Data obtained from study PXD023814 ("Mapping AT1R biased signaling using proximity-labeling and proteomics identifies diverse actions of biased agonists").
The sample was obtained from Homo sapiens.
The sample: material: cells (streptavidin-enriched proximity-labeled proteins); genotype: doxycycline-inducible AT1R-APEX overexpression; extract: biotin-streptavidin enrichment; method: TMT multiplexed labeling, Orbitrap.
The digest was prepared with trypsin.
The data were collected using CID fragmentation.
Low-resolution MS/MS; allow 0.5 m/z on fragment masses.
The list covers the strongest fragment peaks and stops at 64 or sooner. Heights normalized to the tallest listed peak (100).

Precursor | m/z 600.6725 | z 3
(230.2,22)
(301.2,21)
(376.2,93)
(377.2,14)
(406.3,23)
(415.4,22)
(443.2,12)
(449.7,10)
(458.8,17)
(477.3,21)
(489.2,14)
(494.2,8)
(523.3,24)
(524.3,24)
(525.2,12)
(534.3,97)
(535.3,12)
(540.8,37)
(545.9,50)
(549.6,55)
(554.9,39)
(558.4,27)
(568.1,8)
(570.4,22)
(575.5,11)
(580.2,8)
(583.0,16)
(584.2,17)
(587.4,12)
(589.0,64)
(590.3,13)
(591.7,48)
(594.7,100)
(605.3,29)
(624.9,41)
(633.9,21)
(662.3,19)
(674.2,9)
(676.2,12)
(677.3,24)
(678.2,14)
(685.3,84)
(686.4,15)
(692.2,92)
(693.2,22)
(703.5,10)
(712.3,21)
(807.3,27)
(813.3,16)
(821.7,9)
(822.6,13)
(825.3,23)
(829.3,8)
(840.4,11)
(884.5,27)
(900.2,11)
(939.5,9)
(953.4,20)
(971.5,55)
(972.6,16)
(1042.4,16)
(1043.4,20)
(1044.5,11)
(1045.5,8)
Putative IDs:
#1 [TMT6plex]-NLLDQASHSAGTK[TMT6plex]: very high
Calculated mass: 1798.9943 Da; Matched intensity: 57%; Bonds covered: 10 of 12; Order taken from the database: N1-L3
What each peak is:
(230.2,22) "n/a"
(301.2,21) "n/a"
(376.2,93) "y1"
(377.2,14) "y1 13C"
(406.3,23) "n/a"
(415.4,22) "y6++"
(443.2,12) "n/a"
(449.7,10) "n/a"
(458.8,17) "y7++"
(477.3,21) "y2"
(489.2,14) "n/a"
(494.2,8) "y8++"
(523.3,24) "n/a"
(524.3,24) "n/a"
(525.2,12) "n/a"
(534.3,97) "y3"
(535.3,12) "y3 13C"
(540.8,37) "n/a"
(545.9,50) "b8-H2O++"
(549.6,55) "n/a"
(554.9,39) "b8++"
(558.4,27) "y9++"
(568.1,8) "n/a"
(570.4,22) "b3"
(575.5,11) "n/a"
(580.2,8) "n/a"
(583.0,16) "n/a"
(584.2,17) "n/a"
(587.4,12) "y4-H2O"
(589.0,64) "n/a"
(590.3,13) "n/a"
(591.7,48) "n/a"
(594.7,100) "prec-H2O+++"
(605.3,29) "y4"
(624.9,41) "b10-H2O++"
(633.9,21) "b10++"
(662.3,19) "b11++"
(674.2,9) "n/a"
(676.2,12) "n/a"
(677.3,24) "n/a"
(678.2,14) "n/a"
(685.3,84) "b4"
(686.4,15) "b4 13C"
(692.2,92) "y5"
(693.2,22) "y5 13C"
(703.5,10) "n/a"
(712.3,21) "n/a"
(807.3,27) "n/a"
(813.3,16) "n/a"
(821.7,9) "n/a"
(822.6,13) "n/a"
(825.3,23) "n/a"
(829.3,8) "n/a"
(840.4,11) "n/a"
(884.5,27) "b6"
(900.2,11) "n/a"
(939.5,9) "n/a"
(953.4,20) "n/a"
(971.5,55) "b7"
(972.6,16) "b7 13C"
(1042.4,16) "n/a"
(1043.4,20) "n/a"
(1044.5,11) "n/a"
(1045.5,8) "n/a"